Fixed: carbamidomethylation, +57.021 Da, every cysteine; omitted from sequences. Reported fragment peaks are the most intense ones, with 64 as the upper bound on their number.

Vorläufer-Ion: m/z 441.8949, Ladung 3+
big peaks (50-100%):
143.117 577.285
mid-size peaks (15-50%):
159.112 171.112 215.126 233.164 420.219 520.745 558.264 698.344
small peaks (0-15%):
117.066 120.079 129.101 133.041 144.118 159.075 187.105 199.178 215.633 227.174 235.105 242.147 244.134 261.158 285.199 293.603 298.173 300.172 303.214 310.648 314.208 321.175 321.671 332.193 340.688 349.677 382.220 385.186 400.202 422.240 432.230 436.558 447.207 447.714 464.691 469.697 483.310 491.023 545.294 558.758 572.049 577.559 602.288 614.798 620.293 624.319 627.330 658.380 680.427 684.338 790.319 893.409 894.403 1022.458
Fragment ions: 303.214: y2 +KR, 620.293: y5 +SDD, 310.648: y5++, 893.409: y7 +CL, 447.207: y7++, 520.745: y8++ +F, 577.285: y9++ +L, 171.112: b2 +AV, 602.288: y5-H2O, 1022.458: y8-H2O, 143.117: a2, 120.079: Imm-F, 133.041: Imm-C(cam)
Likeliest peptide: AVLFCLSDDKR [confident]
Mods: only the fixed ones | Formula: C57H94N16O18S | Monoisotopic mass: 1322.6653 Da | Precursor error: -1.8 ppm | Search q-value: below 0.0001 | Organism: Homo sapiens

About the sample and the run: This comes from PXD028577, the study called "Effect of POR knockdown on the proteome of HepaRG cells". The sample derives from Homo sapiens. Experimental condition: strain: HepaRG; material: differentiated HepaRG cells. For digestion, trypsin was used. Instrument: 6550 iFunnel Q-TOF LC/MS.